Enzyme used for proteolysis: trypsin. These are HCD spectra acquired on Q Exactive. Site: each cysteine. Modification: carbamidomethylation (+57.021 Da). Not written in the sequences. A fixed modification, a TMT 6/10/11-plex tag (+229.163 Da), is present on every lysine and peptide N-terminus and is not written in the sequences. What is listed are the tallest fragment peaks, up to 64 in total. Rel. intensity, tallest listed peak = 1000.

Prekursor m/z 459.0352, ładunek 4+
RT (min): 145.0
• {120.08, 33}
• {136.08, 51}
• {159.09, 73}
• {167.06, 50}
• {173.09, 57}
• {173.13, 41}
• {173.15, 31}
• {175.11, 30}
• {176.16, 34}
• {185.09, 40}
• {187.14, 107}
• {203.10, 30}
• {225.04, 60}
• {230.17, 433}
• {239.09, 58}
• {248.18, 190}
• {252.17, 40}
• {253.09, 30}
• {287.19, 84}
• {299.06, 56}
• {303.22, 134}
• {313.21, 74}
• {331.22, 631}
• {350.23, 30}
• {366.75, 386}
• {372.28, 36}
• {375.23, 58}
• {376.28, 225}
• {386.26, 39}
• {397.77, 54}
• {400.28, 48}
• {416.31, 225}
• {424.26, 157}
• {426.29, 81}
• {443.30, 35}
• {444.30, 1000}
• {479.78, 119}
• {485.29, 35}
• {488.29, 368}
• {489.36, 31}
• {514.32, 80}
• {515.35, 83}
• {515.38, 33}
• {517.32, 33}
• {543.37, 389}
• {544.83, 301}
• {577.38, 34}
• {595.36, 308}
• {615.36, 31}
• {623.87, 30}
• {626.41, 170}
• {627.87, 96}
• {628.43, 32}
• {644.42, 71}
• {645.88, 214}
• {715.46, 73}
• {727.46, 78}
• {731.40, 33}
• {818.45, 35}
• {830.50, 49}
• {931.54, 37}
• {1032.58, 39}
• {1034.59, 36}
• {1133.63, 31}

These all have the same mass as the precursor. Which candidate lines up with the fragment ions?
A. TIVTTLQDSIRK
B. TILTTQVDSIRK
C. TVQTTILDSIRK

A
Matched b and y ions by option: 11 for A, 5 for B and 4 for C.

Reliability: 99%
Matched peaks: {"175.11": "internal-TT-CO", "185.09": "internal-TT-H2O", "203.10": "internal-TT", "230.17": "intact tag", "303.22": "a1", "331.22": "b1", "366.75": "y4++", "376.28": "y1", "416.31": "a2", "424.26": "y5++", "426.29": "b2-H2O", "444.30": "b2", "479.78": "y6-NH3++", "488.29": "y6++", "515.35": "y2-NH3", "515.38": "a3", "543.37": "b3", "544.83": "y7++", "595.36": "y8++", "626.41": "b4-H2O", "628.43": "y3-NH3", "644.42": "b4", "645.88": "y9++", "715.46": "y4-NH3", "727.46": "b5-H2O", "830.50": "y5-NH3"}